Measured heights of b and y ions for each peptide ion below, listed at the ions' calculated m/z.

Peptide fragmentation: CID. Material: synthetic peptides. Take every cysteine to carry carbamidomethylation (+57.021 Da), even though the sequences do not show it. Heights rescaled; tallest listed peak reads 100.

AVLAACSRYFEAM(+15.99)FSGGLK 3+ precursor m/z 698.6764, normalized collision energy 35
231.14 1 y5++
260.20 1 y2+
284.20 8 b3+
304.67 1 y6++
317.22 1 y3+
355.23 9 b4+
374.24 7 y4+
378.19 2 y7++
413.71 8 y8++
415.22 6 b8++
426.27 6 b5+
461.27 12 y5+
478.23 4 y9++
496.75 6 b9++
551.77 10 y10++
570.29 8 b10++
586.30 6 b6+
608.34 18 y6+
633.30 8 y11++
634.81 17 b11++
670.33 23 b12++
673.33 5 b7+
711.35 6 y12++
743.84 16 b13++
755.38 29 y7+
817.38 8 b14++
826.41 21 y8+
829.43 10 b8+
834.88 41 y14++
860.89 8 b15++
870.40 68 y15++
889.41 3 b16++
905.92 84 y16++
917.92 7 b17++
955.46 20 y9+
962.46 100 y17++
974.46 31 b18++
992.50 12 b9+
1011.99 1 y18++
1102.52 8 y10+
1139.57 4 b10+
1265.59 3 y11+
1268.61 4 b11+
1339.65 1 b12+
1486.68 1 b13+

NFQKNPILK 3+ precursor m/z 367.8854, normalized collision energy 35
147.11 6 y1+
187.14 3 y3++
235.67 25 y4++
259.64 2 b4++
260.20 11 y2+
262.12 9 b2+
292.69 4 y5++
316.66 5 b5++
356.74 100 y6++
373.28 3 y3+
390.18 4 b3+
420.77 32 y7++
421.73 8 b7++
470.33 19 y4+
478.27 7 b8++
494.30 66 y8++
518.27 7 b4+
584.38 2 y5+
632.32 5 b5+
712.47 1 y6+
729.37 1 b6+
840.53 1 y7+
842.45 1 b7+

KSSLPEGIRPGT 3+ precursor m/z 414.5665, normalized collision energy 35
120.07 2 y1+
177.09 1 y2+
216.13 6 b2+
257.16 29 b5++
272.17 9 y5++
274.14 35 y3+
300.68 36 y6++
303.17 1 b3+
321.68 66 b6++
350.19 23 b7++
365.20 2 y7++
406.73 23 b8++
416.25 14 b4+
430.24 55 y4+
470.27 1 y9++
484.78 100 b9++
513.30 10 b5+
533.31 1 b10++
543.32 19 y5+
557.30 3 y11++
561.82 10 b11++
600.35 100 y6+
642.35 36 b6+
699.37 14 b7+
729.39 12 y7+
812.45 1 b8+
826.44 1 y8+

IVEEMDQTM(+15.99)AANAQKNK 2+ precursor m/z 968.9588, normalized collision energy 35
342.20 6 b3+
389.25 12 y3+
471.24 18 b4+
496.25 3 y9++
517.31 18 y4+
546.78 2 y10++
588.35 31 y5+
602.29 27 b5+
610.81 15 y11++
668.32 13 y12++
702.39 76 y6+
717.31 62 b6+
733.84 33 y13++
773.43 49 y7+
798.36 57 y14++
844.46 51 y8+
845.37 45 b7+
862.88 100 y15++
895.91 13 b16++
912.42 15 y16++
946.42 35 b8+
991.50 39 y9+
1092.55 39 y10+
1093.45 29 b9+
1164.49 13 b10+
1220.61 77 y11+
1235.53 14 b11+
1335.63 41 y12+
1349.57 10 b12+
1420.61 18 b13+
1466.67 15 y13+
1548.67 15 b14+
1595.72 3 y14+
1676.76 3 b15+
1790.80 4 b16+

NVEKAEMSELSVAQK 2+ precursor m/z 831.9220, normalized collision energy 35
275.17 3 y2+
343.16 12 b3+
346.21 18 y3+
431.24 2 y8++
445.21 11 b8++
445.28 11 y4+
471.26 5 b4+
532.31 24 y5+
542.29 17 b5+
561.28 1 y10++
566.27 2 b10++
609.79 2 b11++
645.39 20 y6+
659.32 3 b12++
660.85 44 y12++
671.34 19 b6+
694.84 2 b13++
725.37 31 y13++
758.87 2 b14++
774.44 34 y7+
774.90 34 y14++
802.38 20 b7+
861.47 46 y8+
889.41 6 b8+
992.51 48 y9+
1018.45 10 b9+
1121.55 65 y10+
1131.54 19 b10+
1192.59 100 y11+
1218.57 10 b11+
1317.64 15 b12+
1320.68 20 y12+
1388.67 11 b13+
1449.73 13 y13+
1516.73 6 b14+
1548.79 1 y14+

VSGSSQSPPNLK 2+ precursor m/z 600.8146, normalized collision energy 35
187.11 3 b2+
244.13 1 b3+
260.20 3 y2+
328.19 1 y6++
331.16 4 b4+
374.24 2 y3+
392.22 1 y7++
418.19 3 b5+
435.74 2 y8++
471.29 9 y4+
479.25 1 y9++
507.76 16 y10++
546.25 16 b6+
551.28 23 y11++
568.35 100 y5+
633.28 18 b7+
655.38 62 y6+
730.34 2 b8+
783.44 17 y7+
827.39 1 b9+
870.47 22 y8+
941.43 5 b10+
957.50 6 y9+
1014.52 20 y10+
1054.52 9 b11+
1101.55 3 y11+

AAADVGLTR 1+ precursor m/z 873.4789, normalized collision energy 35
276.17 1 y2+
329.15 1 b4+
389.25 1 y3+
428.21 1 b5+
446.27 2 y4+
485.24 2 b6+
545.34 100 y5+
598.32 2 b7+
660.37 3 y6+
699.37 1 b8+
731.40 1 y7+
802.44 1 y8+

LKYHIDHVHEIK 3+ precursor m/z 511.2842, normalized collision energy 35
147.11 1 y1+
195.12 1 y3++
203.13 1 b3++
242.19 12 b2+
260.20 21 y2+
263.65 1 y4++
313.19 2 y5++
328.20 1 b5++
381.72 13 y6++
385.71 4 b6++
389.24 2 y3+
405.25 3 b3+
439.23 3 y7++
454.24 5 b7++
495.77 6 y8++
503.78 5 b8++
526.30 8 y4+
542.31 2 b4+
564.30 14 y9++
572.31 5 b9++
625.37 4 y5+
636.83 59 b10++
645.83 100 y10++
655.39 2 b5+
693.37 12 b11++
709.88 10 y11++
762.43 4 y6+
770.42 6 b6+
877.45 2 y7+
907.48 1 b7+
990.54 3 y8+
1006.55 1 b8+
1290.66 1 y10+

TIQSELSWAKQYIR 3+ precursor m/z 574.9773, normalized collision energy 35
175.12 1 y1+
215.14 55 b2+
226.14 1 y3++
288.20 2 y2+
290.17 1 y4++
343.20 14 b3+
354.21 4 y5++
389.73 4 y6++
430.23 3 b4+
451.27 4 y3+
482.77 9 y7++
526.29 14 y8++
559.27 7 b5+
579.32 3 y4+
582.83 23 y9++
636.83 2 b11++
647.35 11 y10++
672.36 3 b6+
690.87 100 y11++
707.42 4 y5+
718.36 2 b12++
759.39 2 b7+
778.46 1 y6+
811.44 5 y13++
945.47 1 b8+
964.54 1 y7+
1016.50 2 b9+
1051.57 1 y8+
1144.60 1 b10+
1164.65 1 y9+
1272.66 1 b11+
1293.69 1 y10+